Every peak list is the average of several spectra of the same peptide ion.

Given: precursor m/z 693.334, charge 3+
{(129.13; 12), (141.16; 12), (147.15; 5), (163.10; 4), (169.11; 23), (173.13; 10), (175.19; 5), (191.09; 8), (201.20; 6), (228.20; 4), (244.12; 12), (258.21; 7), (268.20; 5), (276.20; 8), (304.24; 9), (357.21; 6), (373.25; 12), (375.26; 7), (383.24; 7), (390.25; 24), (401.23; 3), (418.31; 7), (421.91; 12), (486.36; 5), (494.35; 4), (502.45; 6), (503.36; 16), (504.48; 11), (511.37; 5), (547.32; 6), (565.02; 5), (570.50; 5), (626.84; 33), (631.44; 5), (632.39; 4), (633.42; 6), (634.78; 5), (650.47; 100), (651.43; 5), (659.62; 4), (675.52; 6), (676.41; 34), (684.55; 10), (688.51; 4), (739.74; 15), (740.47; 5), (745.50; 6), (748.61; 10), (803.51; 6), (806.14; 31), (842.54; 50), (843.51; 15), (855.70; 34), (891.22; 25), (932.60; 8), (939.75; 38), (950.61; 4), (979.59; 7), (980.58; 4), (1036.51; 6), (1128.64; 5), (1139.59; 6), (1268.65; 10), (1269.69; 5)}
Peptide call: VTPAVDQVEC[Carbamidomethyl]HPGWQQAR
ID confidence: firm
Molecular formula: C89H136N28O28S | Share of listed intensity explained: 49% | Stretches of unproven order: V1-T2, Q15-A17
Peaks accounted for:
173.13  a_2
175.19  y_1
201.20  b_2
228.20  y_2-H2O
357.21  y_3-NH3
373.25  y_6++
421.91  y_7++
502.45  y_4
570.50  y_9++
626.84  y_16+++
634.78  y_10++
675.52  y_11-H2O++
684.55  y_11++
688.51  y_5
739.74  y_12-H2O++ or y_12-NH3++
745.50  y_6
748.61  y_12++
806.14  y_13++
842.54  y_7
843.51  y_7 13C
855.70  y_14++
891.22  y_15++
939.75  y_16++
979.59  y_8
980.58  y_8 13C
1139.59  y_9
1268.65  y_10
1269.69  y_10 13C

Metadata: Origin (species): Zea mays. Method used for fragmentation: HCD. Fragments were measured at unit resolution, so match them within 0.5 m/z.